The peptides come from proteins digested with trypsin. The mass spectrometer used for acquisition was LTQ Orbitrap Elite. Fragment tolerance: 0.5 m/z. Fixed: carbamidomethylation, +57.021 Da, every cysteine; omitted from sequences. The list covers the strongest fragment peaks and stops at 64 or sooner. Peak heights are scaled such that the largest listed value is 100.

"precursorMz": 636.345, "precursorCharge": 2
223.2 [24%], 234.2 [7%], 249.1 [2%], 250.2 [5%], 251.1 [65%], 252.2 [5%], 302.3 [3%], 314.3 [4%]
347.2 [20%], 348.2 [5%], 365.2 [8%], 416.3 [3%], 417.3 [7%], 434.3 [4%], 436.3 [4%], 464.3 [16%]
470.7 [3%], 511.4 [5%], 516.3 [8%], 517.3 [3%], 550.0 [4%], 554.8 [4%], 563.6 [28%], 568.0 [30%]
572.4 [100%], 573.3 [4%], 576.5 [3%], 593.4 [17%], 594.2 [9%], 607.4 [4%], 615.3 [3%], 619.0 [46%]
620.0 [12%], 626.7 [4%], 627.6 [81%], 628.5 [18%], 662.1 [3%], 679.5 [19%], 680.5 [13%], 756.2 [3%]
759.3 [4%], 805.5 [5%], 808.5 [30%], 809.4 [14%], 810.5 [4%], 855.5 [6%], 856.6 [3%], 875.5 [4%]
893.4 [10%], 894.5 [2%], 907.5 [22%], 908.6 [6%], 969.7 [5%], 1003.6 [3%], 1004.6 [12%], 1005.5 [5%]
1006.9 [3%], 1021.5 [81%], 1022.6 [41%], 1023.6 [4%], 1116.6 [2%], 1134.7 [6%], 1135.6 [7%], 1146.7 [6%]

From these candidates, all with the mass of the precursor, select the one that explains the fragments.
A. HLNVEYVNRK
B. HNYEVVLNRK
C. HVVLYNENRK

Option A.

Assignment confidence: secure
Annotated peaks: 417.3 [y3], 516.3 [y4], 679.5 [y5], 808.5 [y6], 907.5 [y7], 1021.5 [y8], 511.4 [y8 2+], 1134.7 [y9], 568.0 [y9 2+], 251.1 [b2], 365.2 [b3], 464.3 [b4], 593.4 [b5], 855.5 [b7], 563.6 [b9 2+], 1003.6 [y8-H2O], 1004.6 [y8-NH3], 1116.6 [y9-H2O], 347.2 [b3-H2O], 223.2 [a2], 436.3 [a4], 627.6 [prec-H2O 2+], 517.3 [y4 13C], 809.4 [y6 13C], 856.6 [b7 13C], 908.6 [y7 13C], 1005.5 [y8-NH3 13C], 1022.6 [y8 13C]